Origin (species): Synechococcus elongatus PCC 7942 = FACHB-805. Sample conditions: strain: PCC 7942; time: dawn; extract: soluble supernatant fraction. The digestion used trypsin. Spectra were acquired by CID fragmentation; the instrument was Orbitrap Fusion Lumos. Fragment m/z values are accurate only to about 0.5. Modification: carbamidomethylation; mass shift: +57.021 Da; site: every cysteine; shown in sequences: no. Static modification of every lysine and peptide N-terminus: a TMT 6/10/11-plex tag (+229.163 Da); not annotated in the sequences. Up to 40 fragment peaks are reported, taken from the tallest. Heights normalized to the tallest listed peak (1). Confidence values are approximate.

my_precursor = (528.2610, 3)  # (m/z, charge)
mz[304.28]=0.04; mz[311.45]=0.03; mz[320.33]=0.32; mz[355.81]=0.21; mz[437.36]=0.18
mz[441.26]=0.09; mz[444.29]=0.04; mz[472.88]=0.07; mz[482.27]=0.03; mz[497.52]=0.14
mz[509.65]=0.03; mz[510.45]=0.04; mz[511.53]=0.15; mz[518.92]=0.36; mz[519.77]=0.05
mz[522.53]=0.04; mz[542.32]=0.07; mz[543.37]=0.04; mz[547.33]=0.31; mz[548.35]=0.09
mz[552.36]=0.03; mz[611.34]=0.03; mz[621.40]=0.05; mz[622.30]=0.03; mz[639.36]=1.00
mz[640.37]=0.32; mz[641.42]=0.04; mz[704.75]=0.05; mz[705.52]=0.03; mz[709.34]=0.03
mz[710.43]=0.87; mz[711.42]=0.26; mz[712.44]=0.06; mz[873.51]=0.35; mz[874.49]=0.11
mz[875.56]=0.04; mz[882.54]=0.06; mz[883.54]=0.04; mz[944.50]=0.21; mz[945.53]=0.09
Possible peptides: {"TTDYYAPTHER": "firm, 99%"}
Modifications: only the fixed ones
Molecular formula: C67[13C]4H104N17[15N]O23
Explained intensity: 73%
Cleavages seen: 7 of 10
Protein: dTDP-4-dehydrorhamnose 3,5-epimerase (Synpcc7942_2098, Q31LE1)
Measured neutral mass: 1581.761 Da
Matched peaks: 304.28: y2+, 320.33: y5++, 355.81: y6++, 437.36: y7++ or b5++, 441.26: y3+, 472.88: b6++, 518.92: y8++, 542.32: y4+, 547.33: b3+, 548.35: b3+ isotope, 621.40: y5-H2O+, 639.36: y5+, 710.43: y6+ or b4+, 873.51: y7+, 874.49: y7+ isotope, 944.50: b6+, 945.53: b6+ isotope